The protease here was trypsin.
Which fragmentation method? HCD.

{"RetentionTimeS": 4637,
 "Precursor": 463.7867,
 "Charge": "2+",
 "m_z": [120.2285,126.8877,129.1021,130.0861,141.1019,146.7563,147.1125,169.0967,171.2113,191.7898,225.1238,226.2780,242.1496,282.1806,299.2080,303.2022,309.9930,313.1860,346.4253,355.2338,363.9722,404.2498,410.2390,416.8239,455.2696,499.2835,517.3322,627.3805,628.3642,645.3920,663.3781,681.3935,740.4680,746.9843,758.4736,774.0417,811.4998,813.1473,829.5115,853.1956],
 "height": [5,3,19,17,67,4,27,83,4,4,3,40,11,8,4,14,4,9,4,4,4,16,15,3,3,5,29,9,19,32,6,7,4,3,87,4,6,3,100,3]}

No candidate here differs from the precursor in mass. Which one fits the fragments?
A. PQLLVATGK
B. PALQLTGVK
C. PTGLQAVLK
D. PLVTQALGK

Pick B, PALQLTGVK.

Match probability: 0.99
Assignments: 129.1021 [y1-18]; 130.0861 [y1-17]; 141.1019 [a2]; 147.1125 [y1]; 169.0967 [b2]; 242.1496 [int. LQ]; 282.1806 [b3]; 303.2022 [y3]; 313.1860 [int. ALQ]; 355.2338 [int. LQL]; 404.2498 [y4]; 410.2390 [b4]; 455.2696 [parent-17^2+]; 517.3322 [y5]; 627.3805 [y6-18]; 628.3642 [y6-17]; 645.3920 [y6]; 663.3781 [b7-18]; 681.3935 [b7]; 740.4680 [y7-18]; 758.4736 [y7]; 811.4998 [y8-18]; 829.5115 [y8]